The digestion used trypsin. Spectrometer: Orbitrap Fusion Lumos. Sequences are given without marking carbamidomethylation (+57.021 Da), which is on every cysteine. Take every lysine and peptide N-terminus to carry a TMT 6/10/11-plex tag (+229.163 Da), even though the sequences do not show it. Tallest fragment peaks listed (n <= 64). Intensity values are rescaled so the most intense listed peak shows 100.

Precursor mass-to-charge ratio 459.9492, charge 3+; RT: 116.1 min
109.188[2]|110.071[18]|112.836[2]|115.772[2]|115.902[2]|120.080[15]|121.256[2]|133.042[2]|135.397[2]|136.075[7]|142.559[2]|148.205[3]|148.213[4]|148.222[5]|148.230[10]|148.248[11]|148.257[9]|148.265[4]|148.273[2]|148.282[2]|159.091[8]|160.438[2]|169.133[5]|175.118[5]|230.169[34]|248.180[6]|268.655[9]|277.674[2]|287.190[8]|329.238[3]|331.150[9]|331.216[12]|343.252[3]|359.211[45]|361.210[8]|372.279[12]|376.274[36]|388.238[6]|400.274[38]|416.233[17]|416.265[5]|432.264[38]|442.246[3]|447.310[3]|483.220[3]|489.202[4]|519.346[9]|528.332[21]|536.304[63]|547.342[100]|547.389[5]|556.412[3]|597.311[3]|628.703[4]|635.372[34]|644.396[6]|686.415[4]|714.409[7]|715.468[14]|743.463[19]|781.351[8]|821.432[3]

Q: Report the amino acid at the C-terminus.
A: The residue is lysine (K).

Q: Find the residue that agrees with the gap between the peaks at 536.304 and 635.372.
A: Gap of 99.068 observed, consistent with residue mass 99.068 for valine (V).

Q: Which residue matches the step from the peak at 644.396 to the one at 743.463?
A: The spacing of 99.067 matches valine (V), whose residue mass is 99.068.

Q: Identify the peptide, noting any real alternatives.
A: GIFPVVCK
P(correct): 99%

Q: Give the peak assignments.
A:
imm. F	120.080
imm. C(cam)	133.042
tag ion	230.169
y2(2+)	268.655
b1	287.190
y4-NH3(2+)	359.211
a2	372.279
y1	376.274
b2	400.274
a3	519.346
y2	536.304
b3	547.342
y3	635.372
b4	644.396
a5	715.468
b5	743.463